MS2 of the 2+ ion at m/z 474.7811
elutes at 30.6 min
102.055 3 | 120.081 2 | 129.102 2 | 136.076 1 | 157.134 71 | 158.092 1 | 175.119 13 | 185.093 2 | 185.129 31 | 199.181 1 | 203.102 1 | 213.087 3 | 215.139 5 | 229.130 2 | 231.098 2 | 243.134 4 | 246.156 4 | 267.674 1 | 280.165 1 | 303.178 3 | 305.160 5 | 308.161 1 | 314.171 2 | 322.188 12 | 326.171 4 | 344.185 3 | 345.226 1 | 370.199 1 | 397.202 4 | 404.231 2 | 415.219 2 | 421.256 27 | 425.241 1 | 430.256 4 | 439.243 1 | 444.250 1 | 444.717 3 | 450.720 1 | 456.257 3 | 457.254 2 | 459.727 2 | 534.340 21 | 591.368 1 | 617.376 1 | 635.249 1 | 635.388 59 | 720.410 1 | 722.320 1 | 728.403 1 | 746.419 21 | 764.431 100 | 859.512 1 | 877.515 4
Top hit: ALETIVFR - confident
PTMs: none | Monoisotopic mass: 947.5440 Da | Explained intensity: 90% | Bond coverage: 7 of 7 | Protein: Peptidase T (pepT, F0RG00) | Location: 295-302 | Species: Cellulophaga lytica
Identified fragments:
imm E	102.055
imm F	120.081
a2	157.134
y1-NH3	158.092
y1	175.119
b2	185.129
ET-CO internal	203.102
ET-H2O internal	213.087
TI internal	215.139
ET internal	231.098
LE internal	243.134
y4²⁺	267.674
y2-NH3	305.160
b3	314.171
y2	322.188
LET-H2O internal	326.171
LET internal	344.185
y3-NH3	404.231
b4	415.219
y3	421.256
y7-H2O²⁺	430.256
y4	534.340
y5-H2O	617.376
y5	635.388
y6-H2O	746.419
y6	764.431
y7-H2O	859.512
y7	877.515

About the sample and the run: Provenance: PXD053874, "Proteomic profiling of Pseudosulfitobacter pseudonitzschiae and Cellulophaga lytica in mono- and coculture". The study's record names Cellulophaga lytica and Pseudosulfitobacter pseudonitzschiae. Sample details: material: cells from agar colonies; medium: RMAR agar (1.2% agar). Protease used: trypsin. The spectra come from Orbitrap Exploris 480, and fragmentation was by HCD.